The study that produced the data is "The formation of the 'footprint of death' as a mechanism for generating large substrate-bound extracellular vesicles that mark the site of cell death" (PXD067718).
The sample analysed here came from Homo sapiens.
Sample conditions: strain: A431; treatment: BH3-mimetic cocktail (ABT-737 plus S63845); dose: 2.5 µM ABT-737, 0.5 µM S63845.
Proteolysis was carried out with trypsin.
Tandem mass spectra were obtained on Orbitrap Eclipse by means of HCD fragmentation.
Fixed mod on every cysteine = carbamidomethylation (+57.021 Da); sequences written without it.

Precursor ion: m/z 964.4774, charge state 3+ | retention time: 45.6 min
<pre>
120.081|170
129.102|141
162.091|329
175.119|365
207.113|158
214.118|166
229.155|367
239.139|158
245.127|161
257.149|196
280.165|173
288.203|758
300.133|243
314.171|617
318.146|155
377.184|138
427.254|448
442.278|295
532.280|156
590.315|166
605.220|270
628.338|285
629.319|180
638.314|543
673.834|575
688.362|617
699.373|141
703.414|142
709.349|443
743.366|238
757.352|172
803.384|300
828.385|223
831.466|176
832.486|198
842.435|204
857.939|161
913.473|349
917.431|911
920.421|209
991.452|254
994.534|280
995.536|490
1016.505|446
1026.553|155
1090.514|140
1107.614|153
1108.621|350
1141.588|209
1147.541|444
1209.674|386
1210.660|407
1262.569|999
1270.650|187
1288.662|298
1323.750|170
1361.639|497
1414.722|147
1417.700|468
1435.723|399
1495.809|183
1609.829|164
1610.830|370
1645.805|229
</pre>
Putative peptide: [+42.0106]-TLGLYGKDQQEAALVDMVNDGVEDLR
Certainty: 90%
Runners-up: -
Calculated monoisotopic mass: 2890.4019 Da; Precursor error: +2.9 ppm; Matched intensity: 49%; Bonds covered: 16 of 25; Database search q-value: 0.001; Stretches of unproven order: T1-L2, G6-E11, G21-D24
Ion assignments:
<pre>
120.081|170 unknown
129.102|141 unknown
162.091|329 unknown
175.119|365 y(1)
207.113|158 unknown
214.118|166 int VN
229.155|367 a(2)
239.139|158 b(2)-H2O
245.127|161 unknown
257.149|196 b(2)
280.165|173 unknown
288.203|758 y(2)
300.133|243 unknown
314.171|617 b(3)
318.146|155 unknown
377.184|138 unknown
427.254|448 b(4)
442.278|295 unknown
532.280|156 unknown
590.315|166 b(5)
605.220|270 unknown
628.338|285 unknown
629.319|180 unknown
638.314|543 b(11)(2+)
673.834|575 b(12)(2+)
688.362|617 y(6)
699.373|141 unknown
703.414|142 unknown
709.349|443 b(13)(2+)
743.366|238 unknown
757.352|172 unknown
803.384|300 y(7)
828.385|223 unknown
831.466|176 unknown
832.486|198 unknown
842.435|204 unknown
857.939|161 unknown
913.473|349 unknown
917.431|911 y(8)
920.421|209 unknown
991.452|254 unknown
994.534|280 unknown
995.536|490 unknown
1016.505|446 y(9)
1026.553|155 unknown
1090.514|140 unknown
1107.614|153 unknown
1108.621|350 unknown
1141.588|209 unknown
1147.541|444 y(10)
1209.674|386 unknown
1210.660|407 unknown
1262.569|999 y(11)
1270.650|187 unknown
1288.662|298 unknown
1323.750|170 unknown
1361.639|497 y(12)
1414.722|147 unknown
1417.700|468 b(13)
1435.723|399 unknown
1495.809|183 unknown
1609.829|164 unknown
1610.830|370 unknown
1645.805|229 unknown
</pre>